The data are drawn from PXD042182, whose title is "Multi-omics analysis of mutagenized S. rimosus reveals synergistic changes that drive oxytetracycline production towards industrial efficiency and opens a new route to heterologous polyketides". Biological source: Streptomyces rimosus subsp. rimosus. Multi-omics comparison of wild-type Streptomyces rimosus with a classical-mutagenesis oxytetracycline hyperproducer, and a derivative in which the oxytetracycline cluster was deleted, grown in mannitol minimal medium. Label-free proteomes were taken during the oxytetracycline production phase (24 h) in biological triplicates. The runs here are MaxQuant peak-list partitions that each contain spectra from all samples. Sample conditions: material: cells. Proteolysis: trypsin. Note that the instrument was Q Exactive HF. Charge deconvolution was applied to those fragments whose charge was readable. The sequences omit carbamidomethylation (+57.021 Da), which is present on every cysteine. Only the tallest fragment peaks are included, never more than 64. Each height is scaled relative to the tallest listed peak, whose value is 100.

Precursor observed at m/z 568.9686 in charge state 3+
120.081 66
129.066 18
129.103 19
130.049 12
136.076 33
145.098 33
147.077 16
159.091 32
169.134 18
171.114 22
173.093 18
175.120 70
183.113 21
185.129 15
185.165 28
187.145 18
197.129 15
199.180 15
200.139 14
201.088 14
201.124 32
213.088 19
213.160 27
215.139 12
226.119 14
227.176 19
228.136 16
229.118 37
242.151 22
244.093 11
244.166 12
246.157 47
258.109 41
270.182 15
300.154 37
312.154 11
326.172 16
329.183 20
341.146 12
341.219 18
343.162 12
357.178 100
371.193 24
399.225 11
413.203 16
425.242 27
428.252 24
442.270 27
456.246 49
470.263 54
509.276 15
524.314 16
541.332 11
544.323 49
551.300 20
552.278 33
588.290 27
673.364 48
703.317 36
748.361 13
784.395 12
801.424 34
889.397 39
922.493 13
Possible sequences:
1) VEAYVASALQEGAQLR [probable, 90%]
Mods: none; Formula: C74H121N21O25; Theoretical neutral mass: 1703.8842 Da; Error: -0.2 ppm; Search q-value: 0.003; From protein: Betaine aldehyde dehydrogenase (gbsA2, A0ABY3Z0N0); Measured neutral mass: 1703.884 Da; Order taken from the database: V1-E2, Y4-L9, G12-L15
Annotated peaks:
| m/z | ion |
|---|---|
| 175.120 | y1 |
| 544.323 | y5 |
| 673.364 | y6 |
| 258.109 | int(EGA) |
| 300.154 | b3 |
| 229.118 | b2 |
| 801.424 | y7 |
| 136.076 | Imm-Y |
| 201.124 | a2 |
| 371.193 | int(LQE) |
| 329.183 | int(VASA) |
| 784.395 | y7-NH3 |